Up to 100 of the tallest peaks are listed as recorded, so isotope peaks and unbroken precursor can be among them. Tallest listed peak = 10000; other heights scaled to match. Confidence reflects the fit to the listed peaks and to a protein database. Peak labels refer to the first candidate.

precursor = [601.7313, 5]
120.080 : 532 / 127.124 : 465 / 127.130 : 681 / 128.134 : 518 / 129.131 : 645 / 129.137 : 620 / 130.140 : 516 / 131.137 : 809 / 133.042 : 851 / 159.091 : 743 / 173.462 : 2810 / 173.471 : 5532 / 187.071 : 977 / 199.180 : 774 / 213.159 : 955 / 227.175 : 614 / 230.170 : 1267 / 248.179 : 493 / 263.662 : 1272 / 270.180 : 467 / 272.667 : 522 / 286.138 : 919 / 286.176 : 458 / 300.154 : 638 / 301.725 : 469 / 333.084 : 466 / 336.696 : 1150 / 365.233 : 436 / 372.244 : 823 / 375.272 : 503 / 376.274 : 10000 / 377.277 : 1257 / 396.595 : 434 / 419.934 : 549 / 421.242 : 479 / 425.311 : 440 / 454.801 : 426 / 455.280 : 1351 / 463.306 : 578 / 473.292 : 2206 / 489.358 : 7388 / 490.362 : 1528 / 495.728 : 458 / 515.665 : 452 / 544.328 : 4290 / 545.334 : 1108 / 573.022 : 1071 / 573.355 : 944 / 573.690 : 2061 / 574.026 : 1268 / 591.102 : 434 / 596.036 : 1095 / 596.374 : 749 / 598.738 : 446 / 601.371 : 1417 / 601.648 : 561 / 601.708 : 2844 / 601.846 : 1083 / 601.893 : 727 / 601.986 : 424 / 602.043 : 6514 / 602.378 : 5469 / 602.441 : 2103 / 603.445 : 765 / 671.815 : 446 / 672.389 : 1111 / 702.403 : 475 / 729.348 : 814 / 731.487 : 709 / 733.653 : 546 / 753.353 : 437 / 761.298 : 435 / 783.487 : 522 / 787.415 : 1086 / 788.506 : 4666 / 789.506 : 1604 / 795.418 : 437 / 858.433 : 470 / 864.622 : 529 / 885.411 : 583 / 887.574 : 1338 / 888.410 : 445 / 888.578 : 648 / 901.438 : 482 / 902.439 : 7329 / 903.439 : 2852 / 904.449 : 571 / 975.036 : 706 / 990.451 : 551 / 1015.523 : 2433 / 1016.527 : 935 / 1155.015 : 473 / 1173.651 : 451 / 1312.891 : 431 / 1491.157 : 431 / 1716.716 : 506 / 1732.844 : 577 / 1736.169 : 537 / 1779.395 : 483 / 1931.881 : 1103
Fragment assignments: 376.274: y1 +K[+229.1629], 489.358: y2 +L, 301.725: y3^2 +L, 731.487: y4 +E, 788.506: y5 +G, 887.574: y6 +V, 372.244: b2 +[+229.1629]-AA, 473.292: b3 +T, 544.328: b4 +A, 672.389: b5 +Q, 787.415: b6 +D, 902.439: b7 +D, 1015.523: b8 +I, 455.280: b3-H2O, 885.411: b7-NH3, 187.071: GE internal, 199.180: LL-CO internal, 213.159: VL internal, 227.175: LL internal, 270.180: LVG internal, 286.138: VGE internal, 286.176: SVV internal, 300.154: GEL internal, 333.084: C[+57.0215]GD internal, 425.311: VVLL internal, 133.042: Imm-C(cam), 230.170: whole tag, 127.124: reporter, 127.130: reporter, 128.134: reporter, 129.131: reporter, 129.137: reporter, 130.140: reporter, 131.137: reporter, 377.277: y1 iso1, 490.362: y2 iso1, 545.334: b4 iso1, 789.506: y5 iso1, 888.578: y6 iso1, 903.439: b7 iso1, 904.449: b7 iso2, 1016.527: b8 iso1
Peptide candidates: {"[+229.1629]-AATAQDDIC[+57.0215]GDGTTSVVLLVGELLK[+229.1629]": 0.99}
Error: -0.1 ppm | Share of listed intensity explained: 54% | Bond coverage: 13 of 24 | Source protein: T-complex protein 1 subunit zeta (CTHT_0019120, G0S2Z9) | Protein's organism: Chaetomium thermophilum | Measured neutral mass: 3003.620 Da | Order not shown by the fragments: A1-A2, C9-L19

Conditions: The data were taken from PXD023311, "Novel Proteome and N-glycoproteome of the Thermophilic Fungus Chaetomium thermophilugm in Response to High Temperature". The sample analysed here came from Thermochaetoides thermophila. Sample details: strain: CGMCC 3.17990; material: mycelium; medium: CCM medium; time: 3 days growth; temperature: 30, 50 and 55 °C mixed in one TMT set; fraction: 2. Proteins were proteolysed with trypsin. The mass spectrometer used was Q Exactive Plus, with HCD as the fragmentation method.